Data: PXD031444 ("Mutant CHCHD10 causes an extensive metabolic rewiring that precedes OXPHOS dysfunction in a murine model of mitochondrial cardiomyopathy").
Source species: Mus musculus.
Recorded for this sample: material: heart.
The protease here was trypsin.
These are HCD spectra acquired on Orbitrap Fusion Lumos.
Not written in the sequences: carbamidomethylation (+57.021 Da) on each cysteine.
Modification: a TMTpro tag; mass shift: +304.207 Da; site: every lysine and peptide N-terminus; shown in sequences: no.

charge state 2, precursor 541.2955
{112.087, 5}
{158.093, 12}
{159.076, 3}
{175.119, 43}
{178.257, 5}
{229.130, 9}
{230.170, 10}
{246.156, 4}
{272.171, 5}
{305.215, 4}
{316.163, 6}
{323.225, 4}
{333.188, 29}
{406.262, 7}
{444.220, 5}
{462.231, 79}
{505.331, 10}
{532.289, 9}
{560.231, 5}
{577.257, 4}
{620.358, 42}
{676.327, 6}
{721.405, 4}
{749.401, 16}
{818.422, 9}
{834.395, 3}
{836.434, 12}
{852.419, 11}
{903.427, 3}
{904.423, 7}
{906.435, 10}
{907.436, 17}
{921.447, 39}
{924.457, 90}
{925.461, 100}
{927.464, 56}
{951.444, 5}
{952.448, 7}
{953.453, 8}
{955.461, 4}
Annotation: y1 +R = 175.119, y2 +A = 246.156, y3 +S = 333.188, y4 +E = 462.231, y5 +D = 577.257, y6 +V = 676.327, b1 +T = 406.262, b2 +V = 505.331, b3 +D = 620.358, b4 +E = 749.401, b5 +S = 836.434, y1-NH3 = 158.093, y2-NH3 = 229.130, y3-NH3 = 316.163, y4-H2O = 444.220, y5-NH3 = 560.231, b5-H2O = 818.422, a4 = 721.405, precursor-H2O^2 = 532.289, internal SA = 159.076, imm(R-NH3) = 112.087, tag ion = 305.215
Candidate peptides:
- TVDESAR [99%]
Mods: only the fixed ones
Formula: C38[13C]7H77N11[15N]2O17
Calculated monoisotopic mass: 1080.5736 Da
Error: +2.6 ppm
Explained intensity: 46%
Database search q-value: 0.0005
Species: Mus musculus
Residues the ladder does not order: none